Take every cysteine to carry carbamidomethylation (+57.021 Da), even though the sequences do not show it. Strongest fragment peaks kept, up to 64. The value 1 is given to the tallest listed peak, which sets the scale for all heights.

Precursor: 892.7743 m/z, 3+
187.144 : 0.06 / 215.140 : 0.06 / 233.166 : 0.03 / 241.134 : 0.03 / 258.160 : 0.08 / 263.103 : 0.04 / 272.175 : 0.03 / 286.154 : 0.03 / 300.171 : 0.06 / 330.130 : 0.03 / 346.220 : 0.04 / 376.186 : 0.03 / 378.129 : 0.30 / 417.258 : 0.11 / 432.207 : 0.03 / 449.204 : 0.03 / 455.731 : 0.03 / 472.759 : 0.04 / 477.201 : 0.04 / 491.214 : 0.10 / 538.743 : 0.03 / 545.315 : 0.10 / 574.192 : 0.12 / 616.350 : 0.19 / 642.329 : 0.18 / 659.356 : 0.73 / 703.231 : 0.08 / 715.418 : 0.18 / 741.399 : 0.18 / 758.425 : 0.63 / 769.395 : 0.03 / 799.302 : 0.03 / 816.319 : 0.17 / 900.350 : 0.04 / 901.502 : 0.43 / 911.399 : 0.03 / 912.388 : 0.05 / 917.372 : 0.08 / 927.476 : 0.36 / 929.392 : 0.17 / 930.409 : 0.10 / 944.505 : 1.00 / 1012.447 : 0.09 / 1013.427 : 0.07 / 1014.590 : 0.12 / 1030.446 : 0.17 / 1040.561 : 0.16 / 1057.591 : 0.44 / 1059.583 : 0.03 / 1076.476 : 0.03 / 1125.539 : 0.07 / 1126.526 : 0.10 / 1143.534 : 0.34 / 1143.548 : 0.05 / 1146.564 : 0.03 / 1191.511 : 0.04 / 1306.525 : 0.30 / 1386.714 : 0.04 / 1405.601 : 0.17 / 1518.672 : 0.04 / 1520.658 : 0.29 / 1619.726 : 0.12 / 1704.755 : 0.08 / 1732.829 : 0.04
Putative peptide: LTPSNCDELLFDDVIWVNQAK(+43.01)R
Assignment confidence: 90%
Lower-ranked matches: none close
Modifications: carbamylation on K21
Elemental formula: C117H182N32O38S
Calculated monoisotopic mass: 2675.3014 Da
Mass error: -0.1 ppm
Matched intensity: 70%
Backbone bonds with an ion: 13 of 21
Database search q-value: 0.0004
Protein match: Arginine deiminase (arcA, P13981)
Protein positions: 32-53
Precursor neutral mass: 2675.301 Da
Order not shown by the fragments: L1-T2, P3-E8, K21-R22
Fragment assignments: y7 = 944.505 | y5 = 659.356 | y6 = 758.425 | y8 = 1057.591 | y7-NH3 = 927.476 | b10 = 1143.534 | internal-FDD = 378.129 | b13 = 1520.658 | y5-NH3 = 642.329 | y6-NH3 = 741.399 | b9 = 1030.446 | y8-NH3 = 1040.561 | b14 = 1619.726 | internal-PSNCD = 574.192 | y3 = 417.258 | internal-LFDD = 491.214 | y4 = 545.315 | b9-H2O = 1012.447 | internal-WV-CO = 258.160 | b8 = 917.372 | internal-PSNCDE = 703.231 | b9-NH3 = 1013.427 | a2 = 187.144 | internal-IW = 300.171 | b2 = 215.140 | b8-NH3 = 900.350 | y7++ = 472.759 | y2 = 346.220 | internal-FD = 263.103 | y11 = 1386.714 | internal-FDDV = 477.201 | internal-LFD = 376.186 | internal-DDV = 330.130 | internal-WV = 286.154 | internal-IW-CO = 272.175

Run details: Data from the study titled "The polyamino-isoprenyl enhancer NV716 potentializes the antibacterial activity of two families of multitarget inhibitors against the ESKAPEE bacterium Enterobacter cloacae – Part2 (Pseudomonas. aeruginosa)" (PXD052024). The sample was prepared from Pseudomonas aeruginosa BWHPSA046. Sample conditions: strain: PAO1; material: total cell lysate; extract: streptavidin enrichment of desthiobiotin-clicked proteins. Digestion: trypsin. Analysis was carried out on Q Exactive Plus. Fragments with a clear isotope pattern were recalculated as singly charged ions.